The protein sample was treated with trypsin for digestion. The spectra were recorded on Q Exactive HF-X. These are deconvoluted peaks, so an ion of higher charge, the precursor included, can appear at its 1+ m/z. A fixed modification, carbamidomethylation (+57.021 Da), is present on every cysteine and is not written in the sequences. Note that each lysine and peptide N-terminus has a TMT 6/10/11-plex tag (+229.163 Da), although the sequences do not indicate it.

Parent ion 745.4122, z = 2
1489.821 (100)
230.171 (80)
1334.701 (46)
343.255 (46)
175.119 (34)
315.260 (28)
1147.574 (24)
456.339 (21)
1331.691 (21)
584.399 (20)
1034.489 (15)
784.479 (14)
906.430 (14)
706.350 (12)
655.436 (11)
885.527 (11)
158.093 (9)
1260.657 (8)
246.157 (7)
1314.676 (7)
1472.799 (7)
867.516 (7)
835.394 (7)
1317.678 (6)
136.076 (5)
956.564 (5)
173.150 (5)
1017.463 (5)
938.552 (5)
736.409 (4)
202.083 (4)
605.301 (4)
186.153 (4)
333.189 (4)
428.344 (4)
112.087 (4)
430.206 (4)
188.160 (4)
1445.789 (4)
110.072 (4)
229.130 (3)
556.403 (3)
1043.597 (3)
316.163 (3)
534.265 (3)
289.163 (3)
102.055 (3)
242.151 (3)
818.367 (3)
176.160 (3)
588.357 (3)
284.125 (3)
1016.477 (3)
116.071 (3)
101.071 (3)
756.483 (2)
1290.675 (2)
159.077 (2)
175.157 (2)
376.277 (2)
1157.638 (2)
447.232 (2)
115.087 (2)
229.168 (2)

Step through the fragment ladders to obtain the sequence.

Taking the precursor at m/z 745.4122 with its charge of 2+, we get a neutral mass of 1488.810 Da.

With water plus a proton (19.018) as the starting point, the y ladder from the C-terminus reads:
y1 175.119: +156.101 = R
y2 246.157: +71.038 = A
y3 333.189: +87.032 = S
y4 447.232: +114.043 = N
y5 534.265: +87.033 = S
y6 605.301: +71.036 = A
y7 706.350: +101.049 = T
y8 835.394: +129.044 = E
y9 906.430: +71.036 = A
y10 1034.489: +128.059 = Q
y11 1147.574: +113.085 = L/I
The last y ion falls 342.24 short of MH+, which corresponds to L/I with the terminal +229.16

The b series goes from the N-terminus, and its starting value is a proton (1.007):
b1 343.255: +342.248 = L/I with the terminal +229.16
b2 456.339: +113.084 = L/I
b3 584.399: +128.060 = Q
b4 655.436: +71.037 = A
b5 784.479: +129.043 = E
b6 885.527: +101.048 = T
b7 956.564: +71.037 = A
b8 1043.597: +87.033 = S
b9 1157.638: +114.041 = N
Last b ion to MH+ minus water: 314.17 = a stretch that the mass alone does not identify

LLQAETASNSAR, calculated mass 1488.810 Da, is the peptide that was matched. The ladders do not distinguish L from I.

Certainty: 99%
Explained peaks: {"1489.821": "precursor", "230.171": "intact tag", "343.255": "b1", "175.119": "y1", "315.260": "a1", "1147.574": "y11", "456.339": "b2", "584.399": "b3", "1034.489": "y10", "784.479": "b5", "906.430": "y9", "706.350": "y7", "655.436": "b4", "885.527": "b6", "158.093": "y1-NH3", "246.157": "y2", "867.516": "b6-H2O", "835.394": "y8", "956.564": "b7", "1017.463": "y10-NH3", "938.552": "b7-H2O", "736.409": "precursor-H2O++", "202.083": "int SN", "605.301": "y6", "333.189": "y3", "428.344": "a2", "112.087": "immonium R-NH3", "430.206": "y4-NH3", "229.130": "y2-NH3", "556.403": "a3", "1043.597": "b8", "316.163": "y3-NH3", "534.265": "y5", "102.055": "immonium E", "242.151": "int LQ", "818.367": "y8-NH3", "1016.477": "y10-H2O", "101.071": "immonium Q", "756.483": "a5", "159.077": "int AS", "1157.638": "b9", "447.232": "y4"}